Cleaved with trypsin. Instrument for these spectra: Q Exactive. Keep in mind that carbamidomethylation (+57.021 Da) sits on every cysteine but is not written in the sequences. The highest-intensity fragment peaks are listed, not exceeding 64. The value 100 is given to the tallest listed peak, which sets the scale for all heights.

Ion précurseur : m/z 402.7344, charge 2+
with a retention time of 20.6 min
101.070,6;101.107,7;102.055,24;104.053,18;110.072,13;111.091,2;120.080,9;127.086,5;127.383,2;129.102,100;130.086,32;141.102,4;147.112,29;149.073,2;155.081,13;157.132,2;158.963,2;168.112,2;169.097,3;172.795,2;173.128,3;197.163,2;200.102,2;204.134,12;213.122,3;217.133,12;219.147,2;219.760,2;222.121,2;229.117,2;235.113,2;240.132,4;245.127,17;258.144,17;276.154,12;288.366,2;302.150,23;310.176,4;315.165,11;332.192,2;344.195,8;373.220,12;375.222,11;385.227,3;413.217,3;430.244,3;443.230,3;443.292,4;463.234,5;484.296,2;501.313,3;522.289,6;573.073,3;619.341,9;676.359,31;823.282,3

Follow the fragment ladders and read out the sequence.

Precursor neutral mass is 803.454 Da (m/z 402.7344, charge state 2+).

y ladder from the C-terminus, baseline water + proton = 19.018:
y1 147.112: +128.094 = K
y2 276.154: +129.042 = E
y3 375.222: +99.068 = V
y4 522.289: +147.067 = F
y5 619.341: +97.052 = P
y6 676.359: +57.018 = G
Final y -> MH+: 128.10 = K

The peptide comes out as KGPFVEK, calculated mass 803.454 Da.

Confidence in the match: 99%
Fragment annotation:
* 147.11 = y1 +K
* 276.15 = y2 +E
* 375.22 = y3 +V
* 522.29 = y4 +F
* 619.34 = y5 +P
* 310.18 = y5++
* 676.36 = y6 +G
* 430.24 = b4
* 129.10 = y1-H2O
* 130.09 = y1-NH3
* 258.14 = y2-H2O
* 168.11 = b2-H2O
* 169.10 = b2-NH3
* 413.22 = b4-NH3
* 101.11 = a1
* 302.15 = GPF internal
* 344.20 = PFV internal
* 102.06 = imm. E
* 120.08 = imm. F